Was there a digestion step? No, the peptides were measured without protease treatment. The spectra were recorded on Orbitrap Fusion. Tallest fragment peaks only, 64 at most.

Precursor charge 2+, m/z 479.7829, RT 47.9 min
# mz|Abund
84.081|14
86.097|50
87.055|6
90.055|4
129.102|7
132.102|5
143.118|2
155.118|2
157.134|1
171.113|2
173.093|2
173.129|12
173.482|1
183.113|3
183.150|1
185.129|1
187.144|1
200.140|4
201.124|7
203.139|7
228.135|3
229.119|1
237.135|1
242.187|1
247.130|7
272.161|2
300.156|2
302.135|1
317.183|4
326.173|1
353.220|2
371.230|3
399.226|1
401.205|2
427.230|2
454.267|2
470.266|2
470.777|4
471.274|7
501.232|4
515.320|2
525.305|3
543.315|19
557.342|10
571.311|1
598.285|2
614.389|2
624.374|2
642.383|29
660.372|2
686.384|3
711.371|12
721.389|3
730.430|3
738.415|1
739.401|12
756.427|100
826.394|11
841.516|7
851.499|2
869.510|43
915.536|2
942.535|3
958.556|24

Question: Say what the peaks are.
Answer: 90.055 y1 +A, 203.139 y2 +L, 317.183 y3 +N, 242.187 b2 +KL, 371.230 b3 +E, 543.315 b5 +TA, 272.161 b5++, 642.383 b6 +V, 756.427 b7 +N, 869.510 b8 +L, 185.129 y2-H2O, 300.156 y3-NH3, 399.226 y4-NH3, 470.266 y5-NH3, 571.311 y6-NH3, 353.220 b3-H2O, 454.267 b4-H2O, 525.305 b5-H2O, 624.374 b6-H2O, 738.415 b7-H2O, 739.401 b7-NH3, 851.499 b8-H2O, 515.320 a5, 614.389 a6, 841.516 a8, 470.777 p-H2O++, 471.274 p-NH3++, 958.556 p, 143.118 int AV-CO, 171.113 int AV, 173.093 int TA, 200.140 int NL-CO, 228.135 int NL, 302.135 int ETA, 401.205 int ETAV, 84.081 imm. K-NH3, 86.097 imm. L/I, 87.055 imm. N

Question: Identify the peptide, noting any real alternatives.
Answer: KLETAVNLA
Confidence in the match: 99%

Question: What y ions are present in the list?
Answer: y1, y2 and y3.

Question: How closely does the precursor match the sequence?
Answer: Since the calculated m/z is 479.7820, the error works out to +1.8 ppm.

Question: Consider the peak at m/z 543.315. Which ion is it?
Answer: The m/z 543.315 peak is b5, meaning the first 5 residues (KLETA), charge 1+.

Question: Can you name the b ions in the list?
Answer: b2, b3, b5, b6, b7 and b8.